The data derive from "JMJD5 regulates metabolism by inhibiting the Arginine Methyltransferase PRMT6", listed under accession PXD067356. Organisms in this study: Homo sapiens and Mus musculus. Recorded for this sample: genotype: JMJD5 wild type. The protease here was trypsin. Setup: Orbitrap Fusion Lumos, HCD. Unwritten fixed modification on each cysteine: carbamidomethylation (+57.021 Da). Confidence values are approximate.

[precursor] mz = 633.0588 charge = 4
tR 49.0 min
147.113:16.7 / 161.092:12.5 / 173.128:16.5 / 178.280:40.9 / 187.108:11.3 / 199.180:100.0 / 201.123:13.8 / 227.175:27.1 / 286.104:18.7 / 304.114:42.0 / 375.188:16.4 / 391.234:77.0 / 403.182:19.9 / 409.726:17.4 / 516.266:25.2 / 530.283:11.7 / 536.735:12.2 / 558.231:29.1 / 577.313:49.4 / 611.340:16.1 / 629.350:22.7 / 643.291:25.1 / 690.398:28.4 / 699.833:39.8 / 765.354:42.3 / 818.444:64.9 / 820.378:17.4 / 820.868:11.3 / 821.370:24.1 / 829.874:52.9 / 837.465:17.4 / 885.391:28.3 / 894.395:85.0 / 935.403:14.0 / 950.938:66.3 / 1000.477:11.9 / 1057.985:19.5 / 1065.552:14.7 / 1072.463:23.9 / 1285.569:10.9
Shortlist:
1) LITSDVLEEMLNVHDHYQNMK	99%
Mods: none; Monoisotopic mass: 2528.2039 Da; Mass error: +0.8 ppm; Matched intensity: 62%; Cleavages seen: 13 of 20; Measured neutral mass: 2528.206 Da
Fragment ions: 199.180 (a2+), 894.395 (y14++), 950.938 (y15++), 829.874 (y13++), 765.354 (y12++), 304.114 (internal TSD), 699.833 (y11++), 885.391 (y14-H2O++), 227.175 (b2+), 643.291 (y10++), 1072.463 (y8+), 629.350 (b6+), 403.182 (internal TSDV), 1057.985 (y17++), 286.104 (internal TSD-H2O), 820.378 (y6+), 147.113 (y1+), 611.340 (b6-H2O+), 935.403 (y7+), 536.735 (y8++), 1000.477 (y16++), 530.283 (b5+), 820.868 (y13-H2O++), 1285.569 (y10+)
Probably mixed in: EANNFLWPFK/2 at m/z 633.32, with 391.234 (y3+), 577.313 (y4+), 690.398 (y5+), 837.465 (y6+), 1065.552 (y8+)